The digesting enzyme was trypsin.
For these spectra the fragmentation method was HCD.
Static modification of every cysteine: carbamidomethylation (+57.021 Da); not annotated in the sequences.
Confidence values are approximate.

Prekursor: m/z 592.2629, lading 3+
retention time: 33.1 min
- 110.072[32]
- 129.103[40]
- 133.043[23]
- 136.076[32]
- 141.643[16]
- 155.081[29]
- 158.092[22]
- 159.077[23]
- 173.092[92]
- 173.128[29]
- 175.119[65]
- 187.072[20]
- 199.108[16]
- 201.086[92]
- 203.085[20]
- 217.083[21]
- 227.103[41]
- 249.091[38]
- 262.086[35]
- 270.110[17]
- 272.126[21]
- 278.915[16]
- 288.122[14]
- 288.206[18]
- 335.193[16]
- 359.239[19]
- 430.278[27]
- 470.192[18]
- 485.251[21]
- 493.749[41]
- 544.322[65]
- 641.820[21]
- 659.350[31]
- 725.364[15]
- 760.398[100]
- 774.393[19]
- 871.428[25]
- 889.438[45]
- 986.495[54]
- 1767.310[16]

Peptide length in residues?
17 amino acid residues.

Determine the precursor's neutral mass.
1773.767 Da; that is (m/z − 1.00728) times 3.

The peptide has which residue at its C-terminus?
Arginine, symbol R.

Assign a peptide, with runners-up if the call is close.
AEATDADDPETDNAALR
Assignment confidence: 0.99

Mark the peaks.
y7 760.398; b2 201.086; a2 173.092; y1 175.119; y5 544.322; y9 986.495; y8 889.438; int(PE) 227.103; y9++ 493.749; y6 659.350; y4 430.278; y8-H2O 871.428; int(DA-CO) 159.077; y1-NH3 158.092; b3 272.126; int(TD) 217.083; int(DA) 187.072; y3 359.239; b5-H2O 470.192; y2 288.206; int(ATD-H2O) 270.110; int(PE-CO) 199.108; int(ATD) 288.122